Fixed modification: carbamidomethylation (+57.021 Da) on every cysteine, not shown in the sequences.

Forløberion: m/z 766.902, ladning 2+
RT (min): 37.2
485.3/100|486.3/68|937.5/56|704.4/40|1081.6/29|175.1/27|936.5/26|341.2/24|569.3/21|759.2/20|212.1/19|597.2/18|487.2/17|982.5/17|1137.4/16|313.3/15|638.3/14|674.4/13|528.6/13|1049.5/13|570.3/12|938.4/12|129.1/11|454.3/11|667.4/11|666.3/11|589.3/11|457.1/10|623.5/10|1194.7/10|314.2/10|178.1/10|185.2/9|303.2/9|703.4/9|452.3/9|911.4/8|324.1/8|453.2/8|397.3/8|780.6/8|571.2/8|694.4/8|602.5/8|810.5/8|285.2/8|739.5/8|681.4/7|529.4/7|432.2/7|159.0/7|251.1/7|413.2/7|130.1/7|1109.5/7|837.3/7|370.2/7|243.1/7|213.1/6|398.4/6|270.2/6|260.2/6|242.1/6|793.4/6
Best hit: LAQFHPAAPDPGGVR (90%)
Modifications: none
Elemental formula: C69H105N21O19
Backbone bonds with an ion: 5 of 14
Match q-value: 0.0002
Source protein: Enhanced intracellular survival protein (MSMEG_3513, A0QY29)
Neutral mass: 1531.789 Da
Order not shown by the fragments: L1-A2, Q3-H5, A7-D10, P11-V14
Assigned peaks: y1 (175.1), y5 (485.3), y10 (936.5), b2 (185.2), b5 (597.2), b6 (694.4), y4-18 (370.2), a3 (285.2), a4 (432.2), a5 (569.3), b3 or y3-18 (313.3)

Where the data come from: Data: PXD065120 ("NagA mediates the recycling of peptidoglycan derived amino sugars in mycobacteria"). The sample was prepared from Mycolicibacterium smegmatis. Whole-cell proteomics of Mycobacterium smegmatis wild type and a nagA deletion mutant grown in 7H9 medium to mid-exponential phase. The study asks how loss of the GlcNAc-6-P deacetylase NagA changes cell wall related protein abundance. Sample details: material: whole cells; medium: Middlebrook 7H9; time: mid-exponential phase (OD600 0.8); genotype: nagA deletion mutant. Peptides were generated by digestion with trypsin. Instrument of acquisition: Orbitrap Fusion. The fragment scans are low resolution (about ±0.5 m/z).